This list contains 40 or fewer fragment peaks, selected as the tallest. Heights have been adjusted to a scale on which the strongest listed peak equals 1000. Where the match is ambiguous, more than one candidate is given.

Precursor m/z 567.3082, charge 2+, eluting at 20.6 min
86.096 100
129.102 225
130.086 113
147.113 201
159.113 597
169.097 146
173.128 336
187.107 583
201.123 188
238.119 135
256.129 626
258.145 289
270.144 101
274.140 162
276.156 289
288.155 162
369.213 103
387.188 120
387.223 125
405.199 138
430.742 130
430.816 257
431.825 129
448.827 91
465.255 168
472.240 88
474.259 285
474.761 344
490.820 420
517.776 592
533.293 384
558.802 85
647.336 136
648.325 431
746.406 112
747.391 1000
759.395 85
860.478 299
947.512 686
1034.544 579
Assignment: VSSIVN(deam)KEEK
Certainty: confident, 98%
Monoisotopic mass: 1132.5976 Da | Intensity explained: 85% | Bonds covered: 9 of 9 | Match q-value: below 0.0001 | Order not fixed by the main ion series: none
Interpreted peaks:
86.096,Imm-L/I
129.102,y1-H2O
130.086,y1-NH3
147.113,y1
159.113,a2
169.097,b2-H2O
173.128,SI-CO internal
187.107,b2
201.123,SI internal
256.129,b3-H2O
258.145,y2-H2O
270.144,SSI-H2O internal
274.140,b3
276.156,y2
288.155,SSI internal
369.213,b4-H2O
387.188,y3-H2O
387.223,b4
405.199,y3
430.742,y7++
465.255,y8-H2O++
472.240,VN(deam)KE internal
474.259,y8++
517.776,y9++
533.293,y4
558.802,precursor-NH3++
648.325,y5
747.391,y6
860.478,y7
947.512,y8
1034.544,y9

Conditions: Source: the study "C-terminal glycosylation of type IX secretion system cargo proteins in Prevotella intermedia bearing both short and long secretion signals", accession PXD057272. The sample derives from Prevotella intermedia ATCC 25611 = DSM 20706. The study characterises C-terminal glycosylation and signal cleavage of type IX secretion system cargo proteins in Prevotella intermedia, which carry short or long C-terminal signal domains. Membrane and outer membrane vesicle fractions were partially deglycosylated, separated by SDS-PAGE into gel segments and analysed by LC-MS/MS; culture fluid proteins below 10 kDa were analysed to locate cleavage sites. Experimental condition: strain: ATCC 25611; medium: brain-heart infusion and tryptic soy broth with hemin, vitamin K and cysteine; time: 24 h growth. Digested with trypsin. The mass spectrometer was Orbitrap Fusion Lumos.